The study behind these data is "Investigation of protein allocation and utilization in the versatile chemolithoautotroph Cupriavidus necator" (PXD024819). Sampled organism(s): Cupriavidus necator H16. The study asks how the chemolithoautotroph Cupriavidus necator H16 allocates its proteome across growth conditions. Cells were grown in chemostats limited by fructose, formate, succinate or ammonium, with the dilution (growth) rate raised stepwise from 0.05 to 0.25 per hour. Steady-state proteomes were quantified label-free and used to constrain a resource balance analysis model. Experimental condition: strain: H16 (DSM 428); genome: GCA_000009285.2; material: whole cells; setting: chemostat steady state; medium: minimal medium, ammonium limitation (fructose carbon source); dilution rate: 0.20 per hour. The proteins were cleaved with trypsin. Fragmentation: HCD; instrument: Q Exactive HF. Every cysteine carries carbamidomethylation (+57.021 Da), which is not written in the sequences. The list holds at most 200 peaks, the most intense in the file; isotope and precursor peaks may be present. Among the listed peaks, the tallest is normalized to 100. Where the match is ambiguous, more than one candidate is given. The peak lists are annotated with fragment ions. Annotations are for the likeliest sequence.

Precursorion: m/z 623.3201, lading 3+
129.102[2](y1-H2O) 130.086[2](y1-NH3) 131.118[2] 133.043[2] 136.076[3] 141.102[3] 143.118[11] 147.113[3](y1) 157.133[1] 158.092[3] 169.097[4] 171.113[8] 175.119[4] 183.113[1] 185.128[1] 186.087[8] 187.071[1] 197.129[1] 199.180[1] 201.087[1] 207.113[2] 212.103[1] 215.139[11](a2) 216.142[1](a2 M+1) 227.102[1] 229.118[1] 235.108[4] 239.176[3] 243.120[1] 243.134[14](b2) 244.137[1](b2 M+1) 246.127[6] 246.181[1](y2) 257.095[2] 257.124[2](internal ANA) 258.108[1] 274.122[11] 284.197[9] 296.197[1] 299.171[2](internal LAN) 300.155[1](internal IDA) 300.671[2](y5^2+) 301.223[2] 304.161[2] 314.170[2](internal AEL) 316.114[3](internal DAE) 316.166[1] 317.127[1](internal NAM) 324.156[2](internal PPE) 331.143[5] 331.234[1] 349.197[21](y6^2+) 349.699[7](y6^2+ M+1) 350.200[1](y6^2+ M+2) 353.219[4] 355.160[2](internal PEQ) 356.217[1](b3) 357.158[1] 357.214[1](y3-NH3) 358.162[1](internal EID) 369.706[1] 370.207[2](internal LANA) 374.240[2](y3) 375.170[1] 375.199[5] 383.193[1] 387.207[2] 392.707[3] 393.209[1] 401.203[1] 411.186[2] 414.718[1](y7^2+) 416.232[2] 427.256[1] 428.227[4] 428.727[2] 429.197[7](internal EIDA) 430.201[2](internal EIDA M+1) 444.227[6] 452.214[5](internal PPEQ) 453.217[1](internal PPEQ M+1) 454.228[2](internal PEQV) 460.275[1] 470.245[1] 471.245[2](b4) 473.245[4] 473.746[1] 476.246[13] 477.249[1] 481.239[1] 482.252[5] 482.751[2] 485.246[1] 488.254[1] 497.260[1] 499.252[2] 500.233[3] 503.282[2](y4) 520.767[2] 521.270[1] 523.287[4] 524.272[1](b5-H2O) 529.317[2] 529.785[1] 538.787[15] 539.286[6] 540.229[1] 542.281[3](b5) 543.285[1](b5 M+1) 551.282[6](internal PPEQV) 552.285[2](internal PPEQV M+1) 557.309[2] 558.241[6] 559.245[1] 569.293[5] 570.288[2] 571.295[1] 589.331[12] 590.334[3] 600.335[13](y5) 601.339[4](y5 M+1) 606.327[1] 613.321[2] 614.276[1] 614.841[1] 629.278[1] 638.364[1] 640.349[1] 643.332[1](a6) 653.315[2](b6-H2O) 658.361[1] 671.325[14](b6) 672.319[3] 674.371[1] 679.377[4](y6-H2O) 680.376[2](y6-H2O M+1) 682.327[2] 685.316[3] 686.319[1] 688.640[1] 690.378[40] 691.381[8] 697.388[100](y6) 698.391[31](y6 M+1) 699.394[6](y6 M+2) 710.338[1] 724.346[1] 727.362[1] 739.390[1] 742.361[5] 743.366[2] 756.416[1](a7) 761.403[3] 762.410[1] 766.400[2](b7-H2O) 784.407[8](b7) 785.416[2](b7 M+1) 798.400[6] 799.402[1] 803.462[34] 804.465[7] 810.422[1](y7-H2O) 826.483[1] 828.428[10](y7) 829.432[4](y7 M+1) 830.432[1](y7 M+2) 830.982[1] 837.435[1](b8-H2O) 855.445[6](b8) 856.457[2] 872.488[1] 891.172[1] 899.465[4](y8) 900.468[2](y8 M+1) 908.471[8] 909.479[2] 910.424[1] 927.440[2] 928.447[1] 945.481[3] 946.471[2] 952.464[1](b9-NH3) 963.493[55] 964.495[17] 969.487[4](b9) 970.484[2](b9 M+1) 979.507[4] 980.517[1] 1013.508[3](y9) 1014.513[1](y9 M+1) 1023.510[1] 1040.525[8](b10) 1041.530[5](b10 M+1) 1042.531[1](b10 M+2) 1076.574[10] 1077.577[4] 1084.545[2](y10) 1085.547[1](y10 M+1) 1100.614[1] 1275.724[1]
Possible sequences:
1) IEIDAELANAMPPEQVK | 0.99
Error: -0.7 ppm
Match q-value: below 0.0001
Source protein: NAD-reducing hydrogenase HoxS subunit gamma (hoxU, P22318)
Measured neutral mass: 1866.938 Da
Order not fixed by the main ion series: I1-E2
Probably co-isolated: GIPAFSVDEALK (2+, m/z 623.84): 171.11 [b2], 331.23 [y3], 460.28 [y4], 674.37 [y6], 761.40 [y7], 908.47 [y8], 979.51 [y9]